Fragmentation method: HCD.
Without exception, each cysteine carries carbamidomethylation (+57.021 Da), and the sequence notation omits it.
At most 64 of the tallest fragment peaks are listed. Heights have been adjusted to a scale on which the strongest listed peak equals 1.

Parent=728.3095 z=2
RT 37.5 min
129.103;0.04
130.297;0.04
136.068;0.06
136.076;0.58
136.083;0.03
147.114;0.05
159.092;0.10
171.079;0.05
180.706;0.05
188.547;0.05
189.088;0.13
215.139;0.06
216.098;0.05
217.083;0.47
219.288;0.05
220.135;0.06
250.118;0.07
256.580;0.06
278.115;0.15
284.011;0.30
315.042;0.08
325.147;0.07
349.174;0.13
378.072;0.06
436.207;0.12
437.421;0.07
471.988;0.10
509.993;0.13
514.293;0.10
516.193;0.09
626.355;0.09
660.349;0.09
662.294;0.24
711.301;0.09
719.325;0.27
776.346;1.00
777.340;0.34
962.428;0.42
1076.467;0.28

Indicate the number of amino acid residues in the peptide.
A total of 13 residues.

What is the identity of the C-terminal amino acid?
K, that is, lysine.

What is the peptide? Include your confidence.
SEYNWGGPESSDK
Estimated probability: 99%
Close rivals: none found

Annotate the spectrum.
129.103 (y1-H2O+); 136.076 (imm(Y)); 147.114 (y1+); 159.092 (imm(W)); 189.088 (a2+); 217.083 (b2+); 250.118 (int YN-CO); 278.115 (int YN); 349.174 (y3+); 436.207 (y4+); 516.193 (int PESSD); 719.325 (y7+); 776.346 (y8+); 962.428 (y9+); 1076.467 (y10+)

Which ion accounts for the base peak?
For m/z 776.346, the assignment is y8+: the last 8 residues (GGPESSDK), charge 1+.

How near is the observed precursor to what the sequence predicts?
From the calculated m/z, 728.3048, an error of +6.5 ppm follows.

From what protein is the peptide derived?
N-terminal kinase-like protein (SCYL1, Q96KG9), residues 723 to 735.

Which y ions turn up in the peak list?
y1, y3, y4, y7, y8, y9 and y10.